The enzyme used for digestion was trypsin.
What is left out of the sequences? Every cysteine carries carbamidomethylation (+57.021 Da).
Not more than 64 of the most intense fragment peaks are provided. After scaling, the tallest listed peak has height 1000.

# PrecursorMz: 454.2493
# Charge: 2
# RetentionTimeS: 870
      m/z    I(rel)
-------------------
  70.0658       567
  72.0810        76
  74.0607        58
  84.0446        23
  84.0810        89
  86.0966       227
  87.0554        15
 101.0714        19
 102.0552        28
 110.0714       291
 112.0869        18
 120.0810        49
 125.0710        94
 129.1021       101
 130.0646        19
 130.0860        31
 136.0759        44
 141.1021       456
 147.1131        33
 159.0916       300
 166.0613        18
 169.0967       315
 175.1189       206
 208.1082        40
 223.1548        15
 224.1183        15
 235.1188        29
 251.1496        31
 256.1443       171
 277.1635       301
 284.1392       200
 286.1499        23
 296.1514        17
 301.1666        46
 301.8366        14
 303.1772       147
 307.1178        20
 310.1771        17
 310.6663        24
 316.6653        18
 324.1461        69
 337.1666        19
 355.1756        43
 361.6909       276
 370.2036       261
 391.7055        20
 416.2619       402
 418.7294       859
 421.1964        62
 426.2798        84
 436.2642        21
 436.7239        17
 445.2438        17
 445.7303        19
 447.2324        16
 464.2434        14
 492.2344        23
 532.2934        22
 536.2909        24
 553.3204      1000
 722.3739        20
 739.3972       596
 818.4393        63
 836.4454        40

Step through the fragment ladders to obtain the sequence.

The neutral mass is 906.484 Da for the 2+ precursor at m/z 454.2493.

y-ion ladder, read starting at the C-terminus, from H2O plus a proton (19.018):
y1 175.1189: +156.1011 = R
y2 303.1772: +128.0583 = Q
y3 416.2619: +113.0847 = L/I
y4 553.3204: +137.0585 = H
y5 739.3972: +186.0768 = W
y6 836.4454: +97.0482 = P
Step from the final y ion to the whole peptide (MH+): 71.05 = A

b series | from N-terminus | start H+ (1.007):
b2 169.0967: +168.0894 = a gap, perhaps A + P
b3 355.1756: +186.0789 = W
b4 492.2344: +137.0588 = H
Between the last b ion and the whole peptide (MH+ - H2O): 397.25 = a gap that this step does not resolve

We match the spectrum to APWHLQR, calculated mass 906.482 Da. Telling L from I takes more than these masses.

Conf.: 0.99
Marked peaks:
70.0658,P immonium
84.0446,Q-17 immonium
86.0966,L/I immonium
101.0714,Q immonium
110.0714,H immonium
112.0869,R-17 immonium
141.1021,a2
159.0916,W immonium
169.0967,b2
175.1189,y1
223.1548,internal HL-28
251.1496,internal HL
256.1443,internal PW-28
277.1635,y4^2
284.1392,internal PW
286.1499,y2-17
296.1514,internal WH-28
303.1772,y2
324.1461,internal WH
337.1666,b3-18
355.1756,b3
361.6909,y5-17^2
370.2036,y5^2
416.2619,y3
418.7294,y6^2
421.1964,internal PWH
445.2438,precursor-18^2
445.7303,precursor-17^2
464.2434,a4
492.2344,b4
536.2909,y4-17
553.3204,y4
722.3739,y5-17
739.3972,y5
836.4454,y6